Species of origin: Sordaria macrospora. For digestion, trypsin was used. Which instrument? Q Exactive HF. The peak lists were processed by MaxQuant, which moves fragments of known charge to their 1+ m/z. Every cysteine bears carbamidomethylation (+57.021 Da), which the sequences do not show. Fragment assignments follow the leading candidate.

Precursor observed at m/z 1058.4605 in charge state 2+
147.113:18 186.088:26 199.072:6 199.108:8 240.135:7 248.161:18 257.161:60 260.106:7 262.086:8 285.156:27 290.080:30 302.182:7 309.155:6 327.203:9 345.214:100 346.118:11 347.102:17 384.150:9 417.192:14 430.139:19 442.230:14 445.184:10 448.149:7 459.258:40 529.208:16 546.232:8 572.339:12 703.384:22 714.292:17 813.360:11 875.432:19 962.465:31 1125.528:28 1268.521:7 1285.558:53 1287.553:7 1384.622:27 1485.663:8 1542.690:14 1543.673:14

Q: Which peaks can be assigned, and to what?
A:
147.113,y1
248.161,y2
345.214,y3
459.258,y4
572.339,y5
703.384,y6
875.432,y8
962.465,y9
1125.528,y10
1285.558,y11
1384.622,y12
1485.663,y13
1542.690,y14
186.088,b3
285.156,b4
445.184,b5
327.203,y3-H2O
442.230,y4-NH3
1268.521,y11-NH3
714.292,b8-H2O
813.360,b9-H2O
257.161,a4
417.192,a5
199.108,internal-PT
260.106,internal-VC
262.086,internal-CE-CO
290.080,internal-CE
347.102,internal-CEG
448.149,internal-CEGT

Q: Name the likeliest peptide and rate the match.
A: AGGVCEGTVCYSGDMLNPTK (99%)